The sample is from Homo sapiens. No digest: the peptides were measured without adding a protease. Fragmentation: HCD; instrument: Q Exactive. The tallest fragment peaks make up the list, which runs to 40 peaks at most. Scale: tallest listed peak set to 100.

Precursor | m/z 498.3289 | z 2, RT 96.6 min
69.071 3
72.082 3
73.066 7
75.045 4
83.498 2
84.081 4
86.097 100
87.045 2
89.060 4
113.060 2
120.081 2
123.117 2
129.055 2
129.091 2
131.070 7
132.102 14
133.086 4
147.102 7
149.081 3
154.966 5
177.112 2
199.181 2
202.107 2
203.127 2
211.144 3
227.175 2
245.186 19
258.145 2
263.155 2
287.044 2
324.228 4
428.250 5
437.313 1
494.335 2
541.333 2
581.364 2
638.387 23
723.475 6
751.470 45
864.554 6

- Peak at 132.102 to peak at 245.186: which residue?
  The two peaks differ by 113.084; this matches leucine or isoleucine (L/I), residue mass 113.084.

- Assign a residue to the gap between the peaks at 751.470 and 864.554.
  Between the peaks lies a gap of 113.084, matching leucine or isoleucine (L/I), for which the residue mass is 113.084.

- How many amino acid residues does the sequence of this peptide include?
  It contains 9 residues.

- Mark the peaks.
  immonium K-NH3 84.081
immonium L/I 86.097
y1 132.102
int. IP 211.144
y2-H2O 227.175
y2 245.186
b2 258.145
b5++ 263.155
int. IPL 324.228
b4 428.250
int. IPLI 437.313
b6 638.387
a7 723.475
b7 751.470
b8 864.554

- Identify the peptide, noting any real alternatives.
  KEGIPLIIL (good)

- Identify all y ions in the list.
  y1 and y2.

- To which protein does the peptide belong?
  Iron-responsive element-binding protein 2 (IREB2, P48200), residues 836 to 844.